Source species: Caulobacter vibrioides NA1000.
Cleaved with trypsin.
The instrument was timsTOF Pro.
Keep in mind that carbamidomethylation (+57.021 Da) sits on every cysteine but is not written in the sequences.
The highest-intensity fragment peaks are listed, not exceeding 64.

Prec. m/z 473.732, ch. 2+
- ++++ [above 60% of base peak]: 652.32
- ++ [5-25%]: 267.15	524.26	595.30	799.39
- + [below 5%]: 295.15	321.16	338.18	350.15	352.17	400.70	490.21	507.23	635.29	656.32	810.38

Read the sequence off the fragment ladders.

Precursor neutral mass is 945.449 Da (m/z 473.732, charge state 2+).

Start at 19.018 (water plus a proton) and follow the y series from the C-terminus:
y2 338.18: +319.16 = maybe R + Y; order not shown
y3 524.26: +186.08 = W
y4 595.30: +71.04 = A
y5 652.32: +57.02 = G
y6 799.39: +147.07 = F
Last y ion to whole peptide (MH+): 147.07 = F

b ladder (N-terminus first), start = proton (1.007):
b2 295.15: +294.14 = tentatively F + F
b3 352.17: +57.02 = G

That gives FFGAW<gap 319.16>; these steps do not settle the rest.

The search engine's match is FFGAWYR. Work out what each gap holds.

YR accounts for the 319.16 gap (calc. 319.164).
Whole peptide: calculated 945.450 Da, measured 945.449.

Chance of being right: 0.99
Interpreted peaks: 267.15 = a2, 295.15 = b2, 321.16 = y2-NH3, 338.18 = y2, 350.15 = internal WY, 352.17 = b3, 507.23 = y3-NH3, 524.26 = y3, 595.30 = y4, 635.29 = y5-NH3, 652.32 = y5, 799.39 = y6